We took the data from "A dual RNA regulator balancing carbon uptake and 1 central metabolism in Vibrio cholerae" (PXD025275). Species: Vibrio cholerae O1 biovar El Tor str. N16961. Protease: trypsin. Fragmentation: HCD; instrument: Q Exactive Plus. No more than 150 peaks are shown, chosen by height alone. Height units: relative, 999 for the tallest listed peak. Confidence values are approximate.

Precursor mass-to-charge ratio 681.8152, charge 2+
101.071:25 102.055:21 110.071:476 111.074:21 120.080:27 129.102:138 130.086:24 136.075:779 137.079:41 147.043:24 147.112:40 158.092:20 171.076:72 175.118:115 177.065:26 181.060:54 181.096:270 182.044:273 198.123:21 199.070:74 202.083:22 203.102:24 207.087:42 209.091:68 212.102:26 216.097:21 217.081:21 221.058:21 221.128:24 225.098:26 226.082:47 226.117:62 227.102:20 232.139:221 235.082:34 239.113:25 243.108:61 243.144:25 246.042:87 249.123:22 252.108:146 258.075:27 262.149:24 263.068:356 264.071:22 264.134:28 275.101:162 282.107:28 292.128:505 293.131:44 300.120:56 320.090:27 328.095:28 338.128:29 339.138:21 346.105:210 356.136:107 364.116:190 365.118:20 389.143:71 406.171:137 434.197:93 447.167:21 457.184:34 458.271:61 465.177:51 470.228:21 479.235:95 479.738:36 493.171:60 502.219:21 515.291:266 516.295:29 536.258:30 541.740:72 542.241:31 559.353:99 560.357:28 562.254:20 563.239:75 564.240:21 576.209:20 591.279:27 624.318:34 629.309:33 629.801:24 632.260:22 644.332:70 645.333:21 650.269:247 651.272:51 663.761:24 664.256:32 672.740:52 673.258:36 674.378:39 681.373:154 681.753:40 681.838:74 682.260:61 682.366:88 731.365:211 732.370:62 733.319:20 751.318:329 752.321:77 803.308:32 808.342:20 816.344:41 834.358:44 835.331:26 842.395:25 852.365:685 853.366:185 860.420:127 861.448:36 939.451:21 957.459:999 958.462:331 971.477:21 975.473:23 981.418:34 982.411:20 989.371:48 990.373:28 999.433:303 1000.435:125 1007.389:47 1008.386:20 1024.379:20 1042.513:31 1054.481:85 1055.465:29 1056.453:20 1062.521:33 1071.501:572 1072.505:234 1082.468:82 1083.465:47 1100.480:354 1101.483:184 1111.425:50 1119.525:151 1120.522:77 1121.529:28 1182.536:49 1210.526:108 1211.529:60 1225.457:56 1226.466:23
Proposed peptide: YQNPESEGPSVR 0.99
Mods: none; Calculated monoisotopic mass: 1361.6212 Da; Error: -3.9 ppm; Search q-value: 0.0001; Protein match: Type IV pilin, putative (VC_0502, Q9KUL6); Protein positions: 157-168; Protein's organism: Vibrio cholerae; Observed mass: 1361.616 Da
Labelled peaks: {"175.12": "y1", "458.27": "y4", "515.29": "y5", "644.33": "y6", "731.37": "y7", "957.46": "y9", "479.24": "y9++", "1071.50": "y10", "536.26": "y10++", "292.13": "b2", "406.17": "b3", "632.26": "b5", "158.09": "y1-NH3", "842.40": "y8-H2O", "939.45": "y9-H2O", "470.23": "y9-H2O++", "1054.48": "y10-NH3", "1182.54": "y11-NH3", "591.28": "y11-H2O++", "275.10": "b2-NH3", "389.14": "b3-NH3", "264.13": "a2", "101.07": "immonium Q", "102.06": "immonium E", "136.08": "immonium Y", "137.08": "immonium Y iso1", "293.13": "b2 iso1", "479.74": "y9++ iso1", "516.30": "y5 iso1", "645.33": "y6 iso1", "732.37": "y7 iso1", "958.46": "y9 iso1", "1072.51": "y10 iso1"}